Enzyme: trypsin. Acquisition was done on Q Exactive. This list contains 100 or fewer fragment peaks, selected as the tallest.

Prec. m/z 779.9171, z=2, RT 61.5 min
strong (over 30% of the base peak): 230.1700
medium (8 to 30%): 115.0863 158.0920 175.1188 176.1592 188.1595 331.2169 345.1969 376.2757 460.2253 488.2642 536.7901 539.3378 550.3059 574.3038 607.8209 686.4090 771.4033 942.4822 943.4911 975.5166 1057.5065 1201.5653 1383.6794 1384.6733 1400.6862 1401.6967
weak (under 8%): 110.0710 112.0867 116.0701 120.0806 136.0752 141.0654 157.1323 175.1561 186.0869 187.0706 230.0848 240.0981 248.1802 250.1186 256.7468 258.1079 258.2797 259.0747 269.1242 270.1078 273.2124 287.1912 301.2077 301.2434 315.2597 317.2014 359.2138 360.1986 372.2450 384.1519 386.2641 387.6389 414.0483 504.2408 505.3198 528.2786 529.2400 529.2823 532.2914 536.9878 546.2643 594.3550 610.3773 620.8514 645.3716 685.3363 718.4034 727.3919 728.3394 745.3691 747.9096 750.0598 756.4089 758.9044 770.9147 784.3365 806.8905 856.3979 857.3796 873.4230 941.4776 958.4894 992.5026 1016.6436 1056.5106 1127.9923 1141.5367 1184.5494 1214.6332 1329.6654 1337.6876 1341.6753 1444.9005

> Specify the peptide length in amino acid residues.
It contains 8 residues.

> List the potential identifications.
(+229.16)-DDREQFYK(+229.16)
ID confidence: 99%

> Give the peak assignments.
112.0867 imm R-NH3 | 120.0806 imm F | 136.0752 imm Y | 230.1700 intact tag | 317.2014 a1 | 345.1969 b1 | 376.2757 y1 | 460.2253 b2 | 539.3378 y2 | 550.3059 y6++ | 607.8209 y7++ | 686.4090 y3 | 728.3394 b4-NH3 | 745.3691 b4 | 770.9147 prec-H2O++ | 771.4033 prec-NH3++ | 856.3979 b5-NH3 | 873.4230 b5 | 1214.6332 y7

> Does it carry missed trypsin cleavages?
No cut occurred after R3, so the count is 1.